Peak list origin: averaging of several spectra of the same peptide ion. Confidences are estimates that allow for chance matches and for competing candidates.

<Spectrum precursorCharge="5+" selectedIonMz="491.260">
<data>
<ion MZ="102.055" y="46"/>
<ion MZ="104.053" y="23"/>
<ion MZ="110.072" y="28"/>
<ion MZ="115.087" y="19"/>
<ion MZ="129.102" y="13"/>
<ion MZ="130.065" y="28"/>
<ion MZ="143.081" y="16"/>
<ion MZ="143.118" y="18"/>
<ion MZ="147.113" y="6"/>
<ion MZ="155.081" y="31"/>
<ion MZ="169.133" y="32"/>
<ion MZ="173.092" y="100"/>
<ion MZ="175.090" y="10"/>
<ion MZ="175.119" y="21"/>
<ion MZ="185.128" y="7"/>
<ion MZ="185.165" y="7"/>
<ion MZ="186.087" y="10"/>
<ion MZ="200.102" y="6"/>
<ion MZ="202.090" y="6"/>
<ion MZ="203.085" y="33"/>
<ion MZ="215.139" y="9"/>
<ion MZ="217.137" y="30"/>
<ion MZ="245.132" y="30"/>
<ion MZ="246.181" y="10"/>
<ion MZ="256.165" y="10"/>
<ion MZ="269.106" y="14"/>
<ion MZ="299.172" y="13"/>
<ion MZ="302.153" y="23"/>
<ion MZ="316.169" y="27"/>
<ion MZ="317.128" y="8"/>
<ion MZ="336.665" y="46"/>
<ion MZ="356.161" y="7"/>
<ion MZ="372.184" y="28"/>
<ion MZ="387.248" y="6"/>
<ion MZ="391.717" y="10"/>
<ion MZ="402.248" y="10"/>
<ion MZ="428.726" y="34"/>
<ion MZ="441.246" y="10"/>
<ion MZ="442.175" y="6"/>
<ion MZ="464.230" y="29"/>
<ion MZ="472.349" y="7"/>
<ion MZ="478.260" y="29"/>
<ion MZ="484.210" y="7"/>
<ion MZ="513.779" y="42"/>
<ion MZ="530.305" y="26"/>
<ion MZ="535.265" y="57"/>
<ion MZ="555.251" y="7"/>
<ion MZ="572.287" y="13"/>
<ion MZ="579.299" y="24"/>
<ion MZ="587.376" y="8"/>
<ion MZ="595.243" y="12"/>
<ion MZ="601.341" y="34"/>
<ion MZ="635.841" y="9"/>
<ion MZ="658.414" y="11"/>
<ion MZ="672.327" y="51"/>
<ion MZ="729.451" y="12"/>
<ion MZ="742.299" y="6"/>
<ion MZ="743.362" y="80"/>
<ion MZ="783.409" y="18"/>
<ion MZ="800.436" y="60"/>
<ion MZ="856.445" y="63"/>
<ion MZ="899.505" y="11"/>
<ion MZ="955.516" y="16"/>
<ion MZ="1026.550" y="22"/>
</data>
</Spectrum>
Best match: EPLGLEAGSKAELMAVLAHAGMTR
Probability: 90%
Mods: none
Elemental formula: C105H178N30O33S2
Theoretical neutral mass: 2451.2614 Da
Intensity explained: 56%
Bonds covered: 10 of 23
Protein: Biosynthetic arginine decarboxylase (speA, P21170)
Residues: 143-166
Residues whose order the peaks leave open: E1-E12, G21-T23
Assigned peaks:
743.362: y7+
856.445: y8+
535.265: y5+
672.327: y6+
336.665: y6++
102.055: a1+
513.779: y10++
428.726: y8++
203.085: internal MA
245.132: internal LM
217.137: internal LM-CO
464.230: y4+
478.260: y9++
110.072: immonium H
372.184: y7++
316.169: internal LMA
579.299: y11++
104.053: immonium M
302.153: internal MAV
1026.550: y10+
175.119: y1+
955.516: y9+
175.090: internal MA-CO
635.841: y12++
185.128: internal LA

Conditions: Organism: Escherichia coli. Spectra were acquired by HCD fragmentation.